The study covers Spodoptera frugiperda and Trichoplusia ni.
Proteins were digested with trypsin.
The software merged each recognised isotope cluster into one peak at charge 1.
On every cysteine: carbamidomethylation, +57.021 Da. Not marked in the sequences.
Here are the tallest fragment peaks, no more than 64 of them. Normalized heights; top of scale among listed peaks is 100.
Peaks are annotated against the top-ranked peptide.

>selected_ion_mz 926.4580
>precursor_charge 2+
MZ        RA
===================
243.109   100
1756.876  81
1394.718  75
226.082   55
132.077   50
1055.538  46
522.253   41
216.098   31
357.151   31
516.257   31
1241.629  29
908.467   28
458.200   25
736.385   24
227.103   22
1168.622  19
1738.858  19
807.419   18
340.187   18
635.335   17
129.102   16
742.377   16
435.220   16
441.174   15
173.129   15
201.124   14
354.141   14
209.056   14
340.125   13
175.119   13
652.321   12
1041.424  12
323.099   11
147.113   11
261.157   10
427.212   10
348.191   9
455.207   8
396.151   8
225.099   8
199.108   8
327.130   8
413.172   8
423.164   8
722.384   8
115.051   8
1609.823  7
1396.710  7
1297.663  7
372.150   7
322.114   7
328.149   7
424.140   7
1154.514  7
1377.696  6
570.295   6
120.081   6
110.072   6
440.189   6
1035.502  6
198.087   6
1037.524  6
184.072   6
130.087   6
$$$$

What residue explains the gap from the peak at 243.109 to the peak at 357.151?
That is a gap of 114.042, so it matches asparagine (N) (residue mass 114.043).

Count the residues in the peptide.
Length: 17 residues.

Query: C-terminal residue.
Lysine, K.

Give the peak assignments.
147.113 [y1 +K] | 261.157 [y2 +N] | 348.191 [y3 +S] | 435.220 [y4 +S] | 522.253 [y5 +S] | 635.335 [y6 +I] | 736.385 [y7 +T] | 807.419 [y8 +A] | 908.467 [y9 +T] | 1055.538 [y10 +F] | 1168.622 [y11 +I] | 1297.663 [y12 +E] | 1394.718 [y13 +P] | 243.109 [b2 +NQ] | 357.151 [b3 +N] | 458.200 [b4 +T] | 129.102 [y1-H2O] | 130.087 [y1-NH3] | 1037.524 [y10-H2O] | 1377.696 [y13-NH3] | 225.099 [b2-H2O] | 226.082 [b2-NH3] | 340.125 [b3-NH3] | 440.189 [b4-H2O] | 441.174 [b4-NH3] | 173.129 [int. IS-CO] | 198.087 [int. NT-H2O] | 199.108 [int. TP] | 201.124 [int. IS] | 216.098 [int. NT] | 227.103 [int. PE] | 328.149 [int. TPE] | 340.187 [int. PEI] | 120.081 [imm F]

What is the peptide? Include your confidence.
NQNTPEIFTATISSSNK (confident)

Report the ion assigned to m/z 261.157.
The peak at m/z 261.157 is assigned to y2, which represents the last 2 residues (NK), charge 1+.

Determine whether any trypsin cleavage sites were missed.
None present.

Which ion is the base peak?
For m/z 243.109, the assignment is b2: the first 2 residues (NQ), charge 1+.